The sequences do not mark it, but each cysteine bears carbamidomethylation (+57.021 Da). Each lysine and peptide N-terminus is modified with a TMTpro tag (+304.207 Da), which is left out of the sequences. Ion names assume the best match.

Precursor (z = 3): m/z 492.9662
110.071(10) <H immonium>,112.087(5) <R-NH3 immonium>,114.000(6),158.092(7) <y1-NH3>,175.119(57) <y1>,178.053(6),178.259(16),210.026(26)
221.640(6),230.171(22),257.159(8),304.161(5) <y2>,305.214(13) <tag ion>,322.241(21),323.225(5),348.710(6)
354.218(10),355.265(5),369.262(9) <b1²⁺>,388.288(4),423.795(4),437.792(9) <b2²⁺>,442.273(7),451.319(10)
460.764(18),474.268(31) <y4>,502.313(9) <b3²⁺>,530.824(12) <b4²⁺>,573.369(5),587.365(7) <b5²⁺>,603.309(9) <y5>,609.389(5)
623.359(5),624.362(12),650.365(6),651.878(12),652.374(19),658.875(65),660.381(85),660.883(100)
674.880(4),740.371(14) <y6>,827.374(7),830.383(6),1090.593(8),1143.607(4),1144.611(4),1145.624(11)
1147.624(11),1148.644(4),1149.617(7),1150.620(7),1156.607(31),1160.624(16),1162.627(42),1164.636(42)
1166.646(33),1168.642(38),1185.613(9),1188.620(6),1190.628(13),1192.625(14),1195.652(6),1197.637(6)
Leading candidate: KHEGLER - 0.99
Mods: only the fixed ones; Calculated monoisotopic mass: 1475.8706 Da; Error: +4.2 ppm; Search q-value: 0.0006; Protein match: Spectrin alpha chain, non-erythrocytic 1 (Sptan1, P16546)

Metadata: Taxon: Mus musculus. Recorded for this sample: material: heart. The proteins underwent trypsin digestion. Instrument: Orbitrap Fusion Lumos, HCD.